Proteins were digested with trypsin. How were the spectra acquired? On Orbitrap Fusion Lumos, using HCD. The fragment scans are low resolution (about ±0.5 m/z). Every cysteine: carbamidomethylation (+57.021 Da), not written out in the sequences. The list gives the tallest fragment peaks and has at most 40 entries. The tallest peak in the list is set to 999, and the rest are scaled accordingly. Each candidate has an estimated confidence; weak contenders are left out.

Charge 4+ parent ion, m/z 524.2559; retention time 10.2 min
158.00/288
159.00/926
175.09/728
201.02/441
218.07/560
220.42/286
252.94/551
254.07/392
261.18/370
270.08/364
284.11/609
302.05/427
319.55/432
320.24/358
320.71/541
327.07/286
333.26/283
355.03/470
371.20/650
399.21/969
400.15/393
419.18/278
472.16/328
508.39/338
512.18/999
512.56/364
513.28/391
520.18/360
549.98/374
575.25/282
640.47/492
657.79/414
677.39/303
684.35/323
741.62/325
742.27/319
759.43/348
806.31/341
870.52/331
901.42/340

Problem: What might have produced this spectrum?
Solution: HDGKEVDEGAWETKISHR
Certainty: near certain, 99%

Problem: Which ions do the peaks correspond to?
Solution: 175.09: y1; 399.21: y3; 512.18: y4; 640.47: y5; 741.62: y6; 870.52: y7; 657.79: y11^2; 252.94: b2; 284.11: b5^2; 677.39: b12^2; 158.00: y1-17; 159.00: W immonium

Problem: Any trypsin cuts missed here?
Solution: Yes, 2; the enzyme did not cut after K4 and K14.